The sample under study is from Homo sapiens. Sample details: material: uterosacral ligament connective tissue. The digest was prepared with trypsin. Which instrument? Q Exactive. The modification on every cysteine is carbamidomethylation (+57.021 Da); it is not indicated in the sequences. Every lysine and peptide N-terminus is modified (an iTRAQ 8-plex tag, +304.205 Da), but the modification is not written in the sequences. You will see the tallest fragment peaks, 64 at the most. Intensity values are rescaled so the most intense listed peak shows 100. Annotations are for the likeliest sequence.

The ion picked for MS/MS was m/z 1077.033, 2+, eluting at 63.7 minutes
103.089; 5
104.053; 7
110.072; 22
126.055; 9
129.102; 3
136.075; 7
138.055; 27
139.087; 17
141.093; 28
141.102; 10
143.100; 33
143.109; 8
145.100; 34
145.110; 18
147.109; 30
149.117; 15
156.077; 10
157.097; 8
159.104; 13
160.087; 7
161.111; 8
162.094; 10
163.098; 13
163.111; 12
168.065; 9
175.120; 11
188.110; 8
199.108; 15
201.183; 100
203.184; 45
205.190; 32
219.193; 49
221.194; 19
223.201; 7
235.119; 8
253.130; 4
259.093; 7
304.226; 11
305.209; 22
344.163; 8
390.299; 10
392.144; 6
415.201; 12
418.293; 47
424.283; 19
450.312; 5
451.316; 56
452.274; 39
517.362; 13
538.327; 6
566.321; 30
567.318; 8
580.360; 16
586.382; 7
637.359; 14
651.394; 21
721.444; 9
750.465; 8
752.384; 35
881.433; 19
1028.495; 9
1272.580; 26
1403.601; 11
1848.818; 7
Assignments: 104.053 -> imm. M | 305.209 -> tag ion | 392.144 -> int(DEF) | 424.283 -> a1 | 451.316 -> y1 | 452.274 -> b1 | 538.327 -> a2 | 566.321 -> b2 | 580.360 -> y2 | 637.359 -> b3 | 651.394 -> y3 | 750.465 -> y4 | 752.384 -> b4 | 881.433 -> b5 | 1028.495 -> b6 | 1403.601 -> b9
Assignment: FNADEFEDMVAEK
Confidence: very strong
Matched intensity: 28%
Backbone bonds with an ion: 10 of 12
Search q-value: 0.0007
Order not shown by the fragments: E7-M9